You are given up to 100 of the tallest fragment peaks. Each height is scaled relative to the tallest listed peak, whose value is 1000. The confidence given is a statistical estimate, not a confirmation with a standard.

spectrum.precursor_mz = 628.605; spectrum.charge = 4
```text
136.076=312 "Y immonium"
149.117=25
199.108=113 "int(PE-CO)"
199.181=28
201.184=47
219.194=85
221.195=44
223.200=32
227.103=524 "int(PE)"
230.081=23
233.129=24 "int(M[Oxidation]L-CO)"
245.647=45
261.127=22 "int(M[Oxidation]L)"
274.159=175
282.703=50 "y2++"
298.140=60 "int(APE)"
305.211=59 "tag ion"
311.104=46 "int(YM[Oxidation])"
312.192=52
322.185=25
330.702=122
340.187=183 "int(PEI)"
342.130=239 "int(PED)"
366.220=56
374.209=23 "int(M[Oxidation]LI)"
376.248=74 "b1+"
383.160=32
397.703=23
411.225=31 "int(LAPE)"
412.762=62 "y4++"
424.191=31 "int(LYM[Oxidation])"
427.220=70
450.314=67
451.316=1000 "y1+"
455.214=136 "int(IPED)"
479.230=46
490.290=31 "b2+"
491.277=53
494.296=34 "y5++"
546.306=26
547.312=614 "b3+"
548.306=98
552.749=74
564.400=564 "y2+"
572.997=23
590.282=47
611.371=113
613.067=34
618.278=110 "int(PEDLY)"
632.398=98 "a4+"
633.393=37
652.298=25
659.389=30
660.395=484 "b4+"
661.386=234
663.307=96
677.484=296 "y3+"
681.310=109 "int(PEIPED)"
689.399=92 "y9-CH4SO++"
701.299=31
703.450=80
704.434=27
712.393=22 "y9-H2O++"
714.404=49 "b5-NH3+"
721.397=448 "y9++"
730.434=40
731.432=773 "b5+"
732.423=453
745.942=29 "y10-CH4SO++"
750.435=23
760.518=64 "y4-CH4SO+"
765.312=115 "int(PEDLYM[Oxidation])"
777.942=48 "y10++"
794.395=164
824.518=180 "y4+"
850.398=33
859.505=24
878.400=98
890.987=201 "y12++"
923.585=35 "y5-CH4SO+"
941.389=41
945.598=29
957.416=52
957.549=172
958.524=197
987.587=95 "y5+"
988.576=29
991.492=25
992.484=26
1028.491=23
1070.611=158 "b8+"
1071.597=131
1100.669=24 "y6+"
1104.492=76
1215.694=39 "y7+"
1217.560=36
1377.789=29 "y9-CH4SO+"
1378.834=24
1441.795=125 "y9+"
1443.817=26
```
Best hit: [iTRAQ8plex]-ANGLAPEIPEDLYM[Oxidation]LIK[iTRAQ8plex]
Estimated probability: 99%
PTMs: an iTRAQ 8-plex tag on the N-terminus, oxidation on M14 and an iTRAQ 8-plex tag on K17
Calculated monoisotopic mass: 2510.3916 Da
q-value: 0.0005
From protein: Small ribosomal subunit protein uS15 N-terminal domain-containing protein (PTTT1_LOCUS1307, A0A8J9SX59)
Residues: 77-93
Species: Phaeodactylum tricornutum
Measured neutral mass: 2510.391 Da
Residues the ladder does not order: P6-E7, P9-E10

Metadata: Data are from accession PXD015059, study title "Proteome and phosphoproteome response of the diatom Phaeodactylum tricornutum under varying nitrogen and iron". The material is from Phaeodactylum tricornutum. Recorded for this sample: material: cells. Protease: trypsin. Acquisition instrument: LTQ Orbitrap Velos.